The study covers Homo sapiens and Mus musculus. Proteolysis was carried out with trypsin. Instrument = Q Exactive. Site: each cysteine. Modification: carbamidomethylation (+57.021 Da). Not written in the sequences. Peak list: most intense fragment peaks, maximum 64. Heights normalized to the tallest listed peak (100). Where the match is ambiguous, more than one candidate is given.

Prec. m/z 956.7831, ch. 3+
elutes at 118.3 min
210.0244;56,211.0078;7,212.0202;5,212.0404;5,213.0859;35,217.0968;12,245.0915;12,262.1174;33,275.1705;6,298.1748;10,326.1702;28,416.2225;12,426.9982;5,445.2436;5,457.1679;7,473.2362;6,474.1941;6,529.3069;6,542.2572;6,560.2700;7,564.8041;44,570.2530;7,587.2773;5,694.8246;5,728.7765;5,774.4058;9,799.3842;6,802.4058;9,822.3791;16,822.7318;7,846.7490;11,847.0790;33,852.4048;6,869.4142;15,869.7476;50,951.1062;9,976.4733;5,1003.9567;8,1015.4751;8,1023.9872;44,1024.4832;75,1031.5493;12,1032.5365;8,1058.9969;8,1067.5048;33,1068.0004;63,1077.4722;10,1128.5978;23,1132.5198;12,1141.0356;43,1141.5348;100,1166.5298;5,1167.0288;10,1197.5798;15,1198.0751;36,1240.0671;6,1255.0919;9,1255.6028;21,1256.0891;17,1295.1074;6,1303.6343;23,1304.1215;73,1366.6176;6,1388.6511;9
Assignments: {"y2": 275.1705, "y6": 774.4058, "y17^2+": 1023.9872, "y18^2+": 1067.5048, "y19^2+": 1141.0356, "y20^2+": 1197.5798, "y21^2+": 1255.0919, "y22^2+": 1303.6343, "y22^3+": 869.4142, "b2": 262.1174, "b4": 474.1941, "b5": 587.2773, "b14^2+": 802.4058, "y17-17^2+": 1015.4751, "y18-17^2+": 1058.9969, "y19-17^2+": 1132.5198, "y22-17^2+": 1295.1074, "b2-17": 245.0915, "b4-17": 457.1679, "b5-17": 570.2530, "int(PDI)": 326.1702, "int(IFSP)": 445.2436, "int(PDIF)": 473.2362, "int(PDIFS)": 560.2700, "y22^3+ M+1": 869.7476, "y17^2+ M+1": 1024.4832, "y18^2+ M+1": 1068.0004, "y19^2+ M+1": 1141.5348, "y20^2+ M+1": 1198.0751, "y21^2+ M+1": 1255.6028}
Match: FNPDIFSPGVRFPESCQDEVRDQK via the M+1 peak
How sure: 0.20
Lower-ranked matches: FNPDIFSPGVRFPESCQ(+0.98)DEVRDQK (prob. 0.15); another sequence or form (prob. 0.65)
Precursor neutral mass: 2867.327 Da (M+1 peak)